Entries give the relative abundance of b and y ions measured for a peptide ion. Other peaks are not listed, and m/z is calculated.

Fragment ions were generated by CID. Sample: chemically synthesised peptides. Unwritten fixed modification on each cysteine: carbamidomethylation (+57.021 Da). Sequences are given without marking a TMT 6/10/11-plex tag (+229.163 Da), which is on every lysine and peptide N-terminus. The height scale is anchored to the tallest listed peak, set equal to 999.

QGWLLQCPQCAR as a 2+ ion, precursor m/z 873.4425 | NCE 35
358.229 (315) [b1] 396.168 (14) [y6²⁺] 406.187 (68) [y3] 415.250 (260) [b2] 460.197 (14) [y7²⁺] 516.739 (55) [y8²⁺] 573.281 (410) [y9²⁺] 601.330 (643) [b3]
631.298 (643) [y5] 666.321 (41) [y10²⁺] 714.414 (835) [b4] 791.329 (561) [y6] 827.498 (999) [b5] 919.387 (588) [y7] 955.556 (725) [b6] 1032.471 (917) [y8]
1115.587 (547) [b7] 1145.555 (821) [y9] 1212.640 (27) [b8] 1331.635 (205) [y10] 1340.698 (150) [b9] 1388.656 (739) [y11] 1500.729 (82) [b10] 1571.766 (178) [b11]

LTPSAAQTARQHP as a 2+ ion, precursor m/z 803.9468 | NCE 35
343.254 (110) [b1] 444.302 (160) [b2] 533.773 (10) [y10²⁺] 537.289 (10) [y4] 582.299 (10) [y11²⁺] 608.326 (20) [y5] 613.856 (100) [b10²⁺] 628.387 (20) [b4]
632.823 (10) [y12²⁺] 677.886 (110) [b11²⁺] 699.424 (40) [b5] 709.374 (30) [y6] 746.415 (999) [b12²⁺] 770.461 (30) [b6] 837.433 (20) [y7] 898.520 (30) [b7]
908.470 (30) [y8] 979.507 (20) [y9] 999.567 (20) [b8] 1066.539 (40) [y10] 1070.604 (20) [b9] 1163.592 (340) [y11] 1226.705 (30) [b10] 1264.639 (150) [y12]
1354.764 (20) [b11]

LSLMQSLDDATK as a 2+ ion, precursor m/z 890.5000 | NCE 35
343.254 (170) [b1] 376.276 (180) [y1] 430.286 (180) [b2] 477.323 (110) [y2] 543.370 (310) [b3] 548.361 (999) [y3] 663.387 (709) [y4] 674.411 (340) [b4]
675.860 (60) [y10²⁺] 778.414 (230) [y5] 802.469 (400) [b5] 978.531 (350) [y7] 1002.586 (120) [b7] 1106.589 (140) [y8] 1117.612 (659) [b8] 1232.639 (879) [b9]
1237.630 (300) [y9] 1303.677 (130) [b10] 1350.714 (110) [y10] 1404.724 (120) [b11] 1437.746 (330) [y11]

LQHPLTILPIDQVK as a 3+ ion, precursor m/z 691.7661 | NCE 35
376.276 (190) [y1] 409.758 (80) [b5²⁺] 460.282 (140) [b6²⁺] 464.787 (320) [y6²⁺] 471.313 (10) [b2] 475.344 (110) [y2] 516.824 (310) [b7²⁺] 521.329 (90) [y7²⁺]
573.366 (899) [b8²⁺] 603.403 (120) [y3] 608.372 (130) [b3] 621.892 (40) [b9²⁺] 678.434 (90) [b10²⁺] 718.430 (160) [y4] 733.463 (70) [y11²⁺] 735.948 (160) [b11²⁺]
799.977 (90) [b12²⁺] 818.509 (20) [b5] 831.514 (40) [y5] 849.511 (140) [b13²⁺] 928.567 (999) [y6] 1032.640 (40) [b7] 1041.651 (80) [y7] 1145.724 (200) [b8]
1154.735 (20) [y8] 1255.782 (20) [y9]

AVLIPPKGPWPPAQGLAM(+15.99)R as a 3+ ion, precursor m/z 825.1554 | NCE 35
400.276 (285) [b2] 513.360 (571) [b3] 589.407 (428) [b7²⁺] 617.918 (285) [b8²⁺] 626.444 (999) [b4] 759.484 (714) [b10²⁺] 924.511 (714) [y15²⁺] 956.498 (428) [y9]
981.053 (285) [y16²⁺] 1037.595 (143) [y17²⁺] 1087.130 (143) [y18²⁺]

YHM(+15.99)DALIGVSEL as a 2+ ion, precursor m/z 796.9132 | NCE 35
348.177 (40) [y3] 447.245 (10) [y4] 488.742 (170) [b6²⁺] 504.266 (60) [y5] 530.292 (30) [b2] 545.284 (180) [b7²⁺] 573.794 (999) [b8²⁺] 617.350 (120) [y6]
623.329 (480) [b9²⁺] 666.845 (190) [b10²⁺] 677.328 (10) [b3] 731.366 (320) [b11²⁺] 863.392 (50) [b5] 976.476 (210) [b6] 1089.560 (390) [b7] 1146.582 (40) [b8]
1200.593 (10) [y11] 1245.650 (80) [b9]

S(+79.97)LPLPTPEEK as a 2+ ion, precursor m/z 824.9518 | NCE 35
376.276 (90) [y1] 397.169 (70) [b1] 465.261 (20) [y6²⁺] 505.318 (60) [y2] 510.253 (50) [b2] 570.329 (20) [y8²⁺] 626.871 (20) [y9²⁺] 720.389 (270) [b4]
731.414 (999) [y4] 817.442 (10) [b5] 918.490 (50) [b6] 929.514 (400) [y6] 1042.598 (30) [y7] 1139.651 (569) [y8] 1144.585 (20) [b8] 1252.735 (80) [y9]
1273.628 (30) [b9]

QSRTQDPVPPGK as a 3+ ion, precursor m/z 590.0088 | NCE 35
265.679 (50) [y3²⁺] 314.205 (160) [y4²⁺] 351.708 (10) [b4²⁺] 376.276 (50) [y1] 412.266 (20) [y6²⁺] 415.738 (20) [b5²⁺] 433.297 (70) [y2] 445.261 (10) [b2]
469.779 (10) [y7²⁺] 473.251 (999) [b6²⁺] 521.778 (30) [b7²⁺] 530.350 (100) [y3] 533.808 (20) [y8²⁺] 571.312 (240) [b8²⁺] 619.838 (40) [b9²⁺] 627.403 (310) [y4]
705.899 (20) [y11²⁺] 726.471 (10) [y5] 823.524 (330) [y6] 945.495 (20) [b6] 1141.616 (70) [b8]